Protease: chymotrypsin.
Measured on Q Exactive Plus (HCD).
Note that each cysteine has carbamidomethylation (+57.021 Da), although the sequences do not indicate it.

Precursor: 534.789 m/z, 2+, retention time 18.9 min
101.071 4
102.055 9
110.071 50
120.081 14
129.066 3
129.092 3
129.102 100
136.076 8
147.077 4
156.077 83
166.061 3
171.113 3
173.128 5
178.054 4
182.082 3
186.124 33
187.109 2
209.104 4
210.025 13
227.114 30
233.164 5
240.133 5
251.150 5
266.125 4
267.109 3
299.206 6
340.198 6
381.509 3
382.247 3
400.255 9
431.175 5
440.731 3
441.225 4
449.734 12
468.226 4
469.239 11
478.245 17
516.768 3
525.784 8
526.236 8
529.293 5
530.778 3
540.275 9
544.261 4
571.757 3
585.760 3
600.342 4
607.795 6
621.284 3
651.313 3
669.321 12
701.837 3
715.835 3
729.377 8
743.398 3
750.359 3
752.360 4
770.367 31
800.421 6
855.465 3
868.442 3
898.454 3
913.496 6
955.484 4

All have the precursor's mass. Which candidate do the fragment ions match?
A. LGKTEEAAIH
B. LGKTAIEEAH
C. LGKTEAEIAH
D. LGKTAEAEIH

Candidate C.

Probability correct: 0.99
Ions assigned:
102.055	immonium E
110.071	immonium H
156.077	y1
171.113	b2
186.124	internal GK
209.104	y2-H2O
227.114	y2
299.206	b3
340.198	y3
382.247	b4-H2O
400.255	b4
431.175	internal TEAE
440.731	y8-H2O^2+
441.225	y8-NH3^2+
449.734	y8^2+
469.239	y4
478.245	y9^2+
525.784	prec-H2O^2+
529.293	b5
540.275	y5
600.342	b6
651.313	y6-H2O
669.321	y6
729.377	b7
752.360	y7-H2O
770.367	y7
898.454	y8
913.496	b9
955.484	y9